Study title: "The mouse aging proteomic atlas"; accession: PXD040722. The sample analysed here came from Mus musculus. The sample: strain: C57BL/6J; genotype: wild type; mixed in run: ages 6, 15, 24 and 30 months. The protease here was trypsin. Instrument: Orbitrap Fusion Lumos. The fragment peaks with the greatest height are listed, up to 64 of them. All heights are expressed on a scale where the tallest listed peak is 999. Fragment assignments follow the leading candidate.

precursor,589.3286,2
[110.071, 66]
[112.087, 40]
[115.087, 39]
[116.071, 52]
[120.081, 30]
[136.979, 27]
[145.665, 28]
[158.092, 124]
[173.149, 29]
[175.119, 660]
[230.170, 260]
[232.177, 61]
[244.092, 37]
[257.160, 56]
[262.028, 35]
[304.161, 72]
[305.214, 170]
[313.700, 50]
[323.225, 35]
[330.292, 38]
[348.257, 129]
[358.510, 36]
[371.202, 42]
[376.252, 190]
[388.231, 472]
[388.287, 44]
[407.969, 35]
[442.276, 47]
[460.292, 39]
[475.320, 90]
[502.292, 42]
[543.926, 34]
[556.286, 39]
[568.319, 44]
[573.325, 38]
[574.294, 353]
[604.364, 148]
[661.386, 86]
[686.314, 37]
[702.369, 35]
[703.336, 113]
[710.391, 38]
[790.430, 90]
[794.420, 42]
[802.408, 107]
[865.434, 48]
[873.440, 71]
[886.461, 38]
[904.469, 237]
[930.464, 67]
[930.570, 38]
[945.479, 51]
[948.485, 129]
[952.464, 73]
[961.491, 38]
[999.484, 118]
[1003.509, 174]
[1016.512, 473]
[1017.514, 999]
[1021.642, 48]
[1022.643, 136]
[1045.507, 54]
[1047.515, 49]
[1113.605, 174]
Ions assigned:
  175.119 y1
  388.231 y4
  574.294 y6
  703.336 y7
  802.408 y8
  376.252 b1
  475.320 b2
  604.364 b3
  661.386 b4
  790.430 b5
  904.469 b7
  158.092 y1-NH3
  257.160 y2-NH3
  371.202 y4-NH3
  556.286 y6-H2O
  686.314 y7-NH3
  886.461 b7-H2O
  348.257 a1
  244.092 int. GEG
  112.087 immonium R-NH3
  305.214 intact tag
Match: [+304.2071]-AVEGEGGVR
Match confidence: 0.99
Molecular formula: C43[13C]7H85N13[15N]2O17 | Monoisotopic mass: 1176.6423 Da | Precursor error: +0.3 ppm | Share of listed intensity explained: 45% | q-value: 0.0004 | Source protein: Meckelin (Tmem67, Q8BR76) | Location: 648-656 | Measured neutral mass: 1176.643 Da